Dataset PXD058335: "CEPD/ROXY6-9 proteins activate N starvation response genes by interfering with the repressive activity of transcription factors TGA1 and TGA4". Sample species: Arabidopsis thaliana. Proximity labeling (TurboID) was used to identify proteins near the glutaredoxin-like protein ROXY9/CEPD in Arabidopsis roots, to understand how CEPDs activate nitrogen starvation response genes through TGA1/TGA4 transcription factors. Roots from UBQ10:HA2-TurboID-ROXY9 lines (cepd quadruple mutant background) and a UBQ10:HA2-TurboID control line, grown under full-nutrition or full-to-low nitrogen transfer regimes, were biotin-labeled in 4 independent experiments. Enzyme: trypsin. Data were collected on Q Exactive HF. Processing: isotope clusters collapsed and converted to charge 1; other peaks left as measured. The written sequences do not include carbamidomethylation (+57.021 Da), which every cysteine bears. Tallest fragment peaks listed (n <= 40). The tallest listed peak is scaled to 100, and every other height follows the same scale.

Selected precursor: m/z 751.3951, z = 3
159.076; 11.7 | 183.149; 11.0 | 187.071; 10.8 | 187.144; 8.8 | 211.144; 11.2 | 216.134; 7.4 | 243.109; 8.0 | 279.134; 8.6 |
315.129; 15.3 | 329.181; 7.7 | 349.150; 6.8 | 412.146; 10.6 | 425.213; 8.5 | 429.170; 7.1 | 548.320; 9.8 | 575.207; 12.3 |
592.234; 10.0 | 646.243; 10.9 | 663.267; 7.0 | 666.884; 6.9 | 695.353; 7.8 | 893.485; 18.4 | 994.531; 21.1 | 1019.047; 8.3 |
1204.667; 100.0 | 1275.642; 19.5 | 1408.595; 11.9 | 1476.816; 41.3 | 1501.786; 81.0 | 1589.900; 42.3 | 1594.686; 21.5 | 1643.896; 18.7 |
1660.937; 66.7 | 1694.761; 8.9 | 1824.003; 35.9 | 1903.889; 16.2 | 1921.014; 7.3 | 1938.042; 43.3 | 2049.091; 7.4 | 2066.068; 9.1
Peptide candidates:
1) N[+0.9840]AQNYAIGSKPLTAALNVYSR, probability 75%
2) NAQ[+0.9840]NYAIGSKPLTAALNVYSR, probability 10%
Annotation under the best match: 1204.667 [y11], 1660.937 [y16], 1938.042 [y18], 1589.900 [y15], 1476.816 [y14], 1824.003 [y17], 994.531 [y9], 1643.896 [y16-NH3], 893.485 [y8], 315.129 [b3], 575.207 [b5-NH3], 159.076 [a2], 211.144 [internal PL], 183.149 [internal PL-CO], 646.243 [b6-NH3], 187.071 [b2], 412.146 [b4-NH3], 592.234 [b5], 425.213 [y3], 243.109 [internal QN], 329.181 [internal AIGS], 2049.091 [y19-NH3], 216.134 [internal SK], 1921.014 [y18-NH3], 429.170 [b4], 663.267 [b6], 666.884 [y12 2+], 349.150 [internal NYA]